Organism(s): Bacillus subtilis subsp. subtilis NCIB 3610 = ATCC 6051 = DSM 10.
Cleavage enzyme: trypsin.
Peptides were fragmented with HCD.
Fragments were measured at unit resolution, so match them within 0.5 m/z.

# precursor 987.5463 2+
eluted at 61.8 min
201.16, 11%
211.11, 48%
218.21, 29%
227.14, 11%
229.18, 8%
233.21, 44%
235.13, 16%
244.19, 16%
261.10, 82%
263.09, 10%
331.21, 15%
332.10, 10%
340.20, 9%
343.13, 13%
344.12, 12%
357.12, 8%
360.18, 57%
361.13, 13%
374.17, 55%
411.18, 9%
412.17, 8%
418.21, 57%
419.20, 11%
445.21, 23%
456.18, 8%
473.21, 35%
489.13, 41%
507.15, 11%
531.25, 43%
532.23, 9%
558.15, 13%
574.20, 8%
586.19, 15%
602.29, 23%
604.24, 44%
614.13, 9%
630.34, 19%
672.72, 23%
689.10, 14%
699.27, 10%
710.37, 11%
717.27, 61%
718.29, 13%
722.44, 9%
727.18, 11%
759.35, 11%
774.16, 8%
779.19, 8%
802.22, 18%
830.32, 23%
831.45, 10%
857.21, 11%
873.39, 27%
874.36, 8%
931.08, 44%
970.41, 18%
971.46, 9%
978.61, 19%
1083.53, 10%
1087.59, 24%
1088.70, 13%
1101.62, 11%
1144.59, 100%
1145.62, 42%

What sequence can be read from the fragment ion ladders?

The precursor has m/z 987.5463 and charge 2+, which gives a neutral mass of 1973.078 Da.

In the y series, reading runs from the C-terminus and begins at water plus a proton (19.018):
y2 218.21: +199.19 = a gap that could be A + K/Q
y3 331.21: +113.00 = L/I
y4 418.21: +87.00 = S
y5 531.25: +113.04 = L/I
y6 630.34: +99.09 = V
y7 759.35: +129.01 = E
y8 873.39: +114.04 = N
y10 1087.59: +214.20 = a gap that could be D + V, or L/I + T
y11 1144.59: +57.00 = G
The last y ion falls 829.50 short of MH+, which corresponds to an unresolved gap

Reading the b ions from the N-terminus, with a proton (1.007) as the start:
b2 211.11: +210.10 = a gap that could be L/I + P
b3 374.17: +163.06 = Y
b4 473.21: +99.04 = V
b5 602.29: +129.08 = E
b6 717.27: +114.98 = D
b7 830.32: +113.05 = L/I
b? 1101.62: +271.30 = a gap that could be D + R

That gives [210.10]YVEDLG[214.20]NEVLSL[199.19]; these steps do not settle the rest. Any L could be I.

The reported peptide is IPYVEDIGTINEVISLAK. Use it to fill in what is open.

210.10 = IP (calculated 210.137)
214.20 = TI (calculated 214.132)
199.19 = AK (calculated 199.132)
Peptide mass: 1973.072 Da (calculated).

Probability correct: 0.99
Peak assignments: 1144.59 y11 | 717.27 b6 | 418.21 y4 | 374.17 b3 | 211.11 b2 | 931.08 y17^2 | 531.25 y5 | 1145.62 y11 iso1 | 473.21 b4 | 218.21 y2 | 873.39 y8 | 1087.59 y10 | 602.29 b5 | 445.21 a4 | 830.32 b7 | 630.34 y6 | 978.61 p-H2O^2 | 970.41 b9-H2O | 331.21 y3 | 718.29 b6 iso1 | 1088.70 y10 iso1 | 759.35 y7 | 1101.62 b10 | 419.20 y4 iso1 | 699.27 b6-H2O | 1083.53 b10-H2O | 831.45 b7 iso1 | 532.23 y5 iso1 | 971.46 b9-H2O iso1 | 574.20 a5 | 874.36 y8 iso1